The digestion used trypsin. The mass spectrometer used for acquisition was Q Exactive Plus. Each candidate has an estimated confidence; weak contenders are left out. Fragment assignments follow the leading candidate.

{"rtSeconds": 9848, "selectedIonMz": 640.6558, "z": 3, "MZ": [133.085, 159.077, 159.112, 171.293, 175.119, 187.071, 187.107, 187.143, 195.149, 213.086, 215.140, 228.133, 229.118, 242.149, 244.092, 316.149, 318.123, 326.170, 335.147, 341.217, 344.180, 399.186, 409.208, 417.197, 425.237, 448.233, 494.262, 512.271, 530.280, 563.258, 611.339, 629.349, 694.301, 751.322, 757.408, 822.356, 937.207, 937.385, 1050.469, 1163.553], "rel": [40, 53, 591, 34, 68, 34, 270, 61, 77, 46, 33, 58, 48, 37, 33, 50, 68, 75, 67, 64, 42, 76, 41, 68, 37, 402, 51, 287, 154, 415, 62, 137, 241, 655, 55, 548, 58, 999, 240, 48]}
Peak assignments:
y1 +R 175.119
y2 +C[Carbamidomethyl] 335.147
y3 +I 448.233
y4 +D 563.258
y5 +M 694.301
y6 +G 751.322
y7 +A 822.356
y8 +D 937.385
y9 +I 1050.469
y10 +L 1163.553
b2 +SV 187.107
b3 +E 316.149
b4 +T 417.197
b5 +L 530.280
b6 +V 629.349
b7 +Q 757.408
y2-17 318.123
b4-18 399.186
b5-18 512.271
b6-18 611.339
a2 159.112
internal DA-28 159.077
internal DA 187.071
internal TL-28 187.143
internal TL 215.140
internal VQ 228.133
internal VE 229.118
internal QL 242.149
internal DAG 244.092
internal ETL-18 326.170
internal LVQ 341.217
internal ETL 344.180
What it could be: {"SVETLVQLIDAGMDIC[Carbamidomethyl]R": "very high, 99%"}
Share of listed intensity explained: 94% | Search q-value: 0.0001 | Protein match: Pyruvate kinase (PBANKA_1125600, A0A509AKT1) | Taxon: Plasmodium berghei | Residues whose order the peaks leave open: S1-V2